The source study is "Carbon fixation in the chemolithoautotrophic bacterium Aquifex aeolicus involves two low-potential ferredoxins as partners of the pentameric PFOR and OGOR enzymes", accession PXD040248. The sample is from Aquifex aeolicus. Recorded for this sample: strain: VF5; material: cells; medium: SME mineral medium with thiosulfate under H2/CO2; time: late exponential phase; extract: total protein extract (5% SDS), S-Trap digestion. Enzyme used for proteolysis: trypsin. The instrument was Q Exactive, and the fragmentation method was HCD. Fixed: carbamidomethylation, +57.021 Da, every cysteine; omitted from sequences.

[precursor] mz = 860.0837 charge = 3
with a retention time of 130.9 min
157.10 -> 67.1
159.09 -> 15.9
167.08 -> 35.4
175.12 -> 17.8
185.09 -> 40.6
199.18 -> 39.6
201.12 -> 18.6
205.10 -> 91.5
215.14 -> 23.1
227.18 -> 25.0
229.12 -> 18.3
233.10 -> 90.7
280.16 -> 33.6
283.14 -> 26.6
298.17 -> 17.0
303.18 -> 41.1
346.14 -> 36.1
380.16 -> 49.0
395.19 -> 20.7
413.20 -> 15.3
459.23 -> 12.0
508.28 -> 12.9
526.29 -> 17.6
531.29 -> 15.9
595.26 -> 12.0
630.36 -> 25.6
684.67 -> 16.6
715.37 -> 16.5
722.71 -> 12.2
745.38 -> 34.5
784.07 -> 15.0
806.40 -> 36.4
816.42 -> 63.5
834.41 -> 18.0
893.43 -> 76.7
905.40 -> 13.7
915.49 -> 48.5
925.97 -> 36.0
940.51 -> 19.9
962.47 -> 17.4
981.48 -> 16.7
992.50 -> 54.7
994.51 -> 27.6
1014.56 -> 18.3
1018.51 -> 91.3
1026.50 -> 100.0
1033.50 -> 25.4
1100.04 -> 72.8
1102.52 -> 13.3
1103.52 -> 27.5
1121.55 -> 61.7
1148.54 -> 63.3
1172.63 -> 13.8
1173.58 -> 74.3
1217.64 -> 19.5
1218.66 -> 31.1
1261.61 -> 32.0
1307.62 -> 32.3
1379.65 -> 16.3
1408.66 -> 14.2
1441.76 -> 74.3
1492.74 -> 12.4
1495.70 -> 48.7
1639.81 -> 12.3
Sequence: TMFYGQGAGSHPTASAVVADVIDAGR (99%)
Chemical formula: C111H172N32O37S
Theoretical neutral mass: 2577.2282 Da
Intensity explained: 40%
Order not shown by the fragments: T1-M2, G5-Q6, G7-H11, P12-A14, S15-A16, I22-D23, A24-G25
Explained peaks:
y1 175.12
a2 205.10
b2 233.10
y3 303.18
b3 380.16
y5 531.29
y6 630.36
y7 745.38
y8 816.42
y9 915.49
y20(2+) 925.97
y21-17(2+) 981.48
y10 1014.56
y22(2+) 1018.51
y23(2+) 1100.04
y12 1172.63
y24(2+) 1173.58
y15 1441.76